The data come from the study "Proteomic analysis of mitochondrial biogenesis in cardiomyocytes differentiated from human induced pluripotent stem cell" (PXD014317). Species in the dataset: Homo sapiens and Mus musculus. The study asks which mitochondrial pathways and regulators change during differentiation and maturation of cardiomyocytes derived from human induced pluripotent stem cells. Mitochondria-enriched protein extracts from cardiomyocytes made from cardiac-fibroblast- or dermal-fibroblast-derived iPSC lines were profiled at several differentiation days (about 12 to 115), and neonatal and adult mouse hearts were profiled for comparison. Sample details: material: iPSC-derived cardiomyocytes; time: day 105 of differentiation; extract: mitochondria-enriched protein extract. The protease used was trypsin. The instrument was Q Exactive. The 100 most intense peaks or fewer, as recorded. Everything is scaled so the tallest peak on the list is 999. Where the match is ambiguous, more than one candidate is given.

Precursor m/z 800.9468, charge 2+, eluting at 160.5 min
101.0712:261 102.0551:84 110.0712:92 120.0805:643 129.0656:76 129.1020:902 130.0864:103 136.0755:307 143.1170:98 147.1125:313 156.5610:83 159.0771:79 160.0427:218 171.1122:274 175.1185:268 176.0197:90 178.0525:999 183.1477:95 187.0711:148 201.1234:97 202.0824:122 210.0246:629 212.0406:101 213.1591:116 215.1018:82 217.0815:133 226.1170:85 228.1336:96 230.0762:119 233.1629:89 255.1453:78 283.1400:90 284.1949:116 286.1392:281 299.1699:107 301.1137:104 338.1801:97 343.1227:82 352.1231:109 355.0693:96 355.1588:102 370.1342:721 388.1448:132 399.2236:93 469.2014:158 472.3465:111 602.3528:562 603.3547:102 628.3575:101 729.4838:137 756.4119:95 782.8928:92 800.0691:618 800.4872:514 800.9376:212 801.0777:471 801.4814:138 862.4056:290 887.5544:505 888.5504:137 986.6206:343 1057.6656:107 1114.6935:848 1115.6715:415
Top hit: ADNSVGAVASSAVLVIK 0.99
Precursor mass error: -2.6 ppm; Matched intensity: 35%; Backbone bonds with an ion: 10 of 16; Source protein: Titin (TTN, Q8WZ42); Location: 8021-8037; Neutral mass: 1599.879 Da; Stretches of unproven order: A1-D2, A9-S10, S11-V13, L14-I16
Peak identities: {"129.1020": "y1-H2O", "130.0864": "y1-NH3", "147.1125": "y1", "159.0771": "a2", "187.0711": "b2", "228.1336": "VGA internal", "284.1949": "AVL internal", "299.1699": "GAVA internal", "301.1137": "b3", "370.1342": "b4-H2O", "388.1448": "b4", "469.2014": "b5-H2O", "472.3465": "y4", "729.4838": "y7", "887.5544": "y9", "888.5504": "y9 M+1", "986.6206": "y10", "1057.6656": "y11", "1114.6935": "y12"}